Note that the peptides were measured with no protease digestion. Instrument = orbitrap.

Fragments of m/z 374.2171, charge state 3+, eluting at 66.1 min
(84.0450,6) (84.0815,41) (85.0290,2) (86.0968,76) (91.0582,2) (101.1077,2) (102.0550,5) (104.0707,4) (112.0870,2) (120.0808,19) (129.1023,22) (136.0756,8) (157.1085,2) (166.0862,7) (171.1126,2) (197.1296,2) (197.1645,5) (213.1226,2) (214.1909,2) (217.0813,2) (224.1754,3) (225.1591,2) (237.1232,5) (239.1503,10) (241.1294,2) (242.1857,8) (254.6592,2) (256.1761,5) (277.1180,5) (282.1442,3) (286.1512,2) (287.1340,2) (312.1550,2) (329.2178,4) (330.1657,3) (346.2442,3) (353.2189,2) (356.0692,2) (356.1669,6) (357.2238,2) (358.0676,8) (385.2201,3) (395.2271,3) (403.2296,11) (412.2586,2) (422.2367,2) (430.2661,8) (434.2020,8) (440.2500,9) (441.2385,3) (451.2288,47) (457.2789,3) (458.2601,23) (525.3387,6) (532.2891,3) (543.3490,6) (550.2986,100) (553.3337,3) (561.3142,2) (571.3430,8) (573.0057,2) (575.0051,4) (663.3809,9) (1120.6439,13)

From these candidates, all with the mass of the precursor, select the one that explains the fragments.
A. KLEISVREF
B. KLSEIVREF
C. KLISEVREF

B fits best. Counting the matched b and y ions gives 5 for A, 8 for B and 5 for C.

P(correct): 99%
Labelled peaks:
imm E-H2O: 84.0450
imm K-NH3: 84.0815
imm L/I: 86.0968
a1: 101.1077
imm E: 102.0550
imm R-NH3: 112.0870
imm F: 120.0808
y1: 166.0862
a2: 214.1909
SE internal: 217.0813
b2-H2O: 224.1754
b2-NH3: 225.1591
b2: 242.1857
VR internal: 256.1761
y2-H2O: 277.1180
RE internal: 286.1512
LSE-H2O internal: 312.1550
b3: 329.2178
LSE internal: 330.1657
VRE internal: 385.2201
a4: 430.2661
y3-NH3: 434.2020
b4-H2O: 440.2500
y3: 451.2288
b4: 458.2601
y4-H2O: 532.2891
a5: 543.3490
y4: 550.2986
b5-H2O: 553.3337
b5: 571.3430
y5: 663.3809